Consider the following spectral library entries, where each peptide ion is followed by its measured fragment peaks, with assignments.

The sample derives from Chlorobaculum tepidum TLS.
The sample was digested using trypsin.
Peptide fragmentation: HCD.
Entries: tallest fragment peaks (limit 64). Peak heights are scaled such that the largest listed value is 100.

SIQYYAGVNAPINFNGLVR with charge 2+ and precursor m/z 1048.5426
1029.585 : 100 (y9) / 1370.753 : 98 (y13)
1214.661 : 74 (y11) / 1441.786 : 72 (y14)
984.537 : 71 / 329.182 : 57 (b3)
292.129 : 49 (internal-QY) / 1604.856 : 41 (y15)
201.123 : 40 (b2) / 1100.616 : 40 (y10)
643.308 : 25 / 819.445 : 25 (y7)
1002.467 : 24 / 668.848 : 24
1197.638 : 23 (y11-17) / 650.432 : 22
244.335 : 21 / 205.230 : 20
304.674 : 20 / 183.112 : 19 (b2-18)
557.412 : 19 / 226.118 : 19
278.669 : 18
Reliability: very likely, 90%